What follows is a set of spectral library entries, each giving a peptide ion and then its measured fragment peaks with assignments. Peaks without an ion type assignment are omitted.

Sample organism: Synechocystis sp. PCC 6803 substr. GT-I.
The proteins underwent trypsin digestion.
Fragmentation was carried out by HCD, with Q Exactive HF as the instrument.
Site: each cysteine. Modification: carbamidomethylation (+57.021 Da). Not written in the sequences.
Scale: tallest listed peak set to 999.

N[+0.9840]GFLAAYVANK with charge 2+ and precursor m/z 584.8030
86.097 428 Imm-L/I
120.081 999 Imm-F
129.102 89 y1-H2O
130.086 16 y1-NH3
136.076 60 Imm-Y
145.061 49 a2
147.113 48 y1
157.134 98 LA-CO internal
173.056 63 b2
185.128 47 LA internal
235.108 45 AY internal
244.130 17 y2-NH3
261.157 209 y2
263.140 17 YV internal
292.129 212 a3
306.145 128 AAY internal
315.166 25 y3-NH3
320.124 393 b3
332.193 270 y3
334.177 54 AYV internal
405.213 170 a4
431.260 150 y4
433.208 50 b4
476.250 101 a5
504.245 24 b5
594.324 112 y5
665.362 293 y6
736.399 537 y7
849.482 205 y8
Confidence: confident, 98%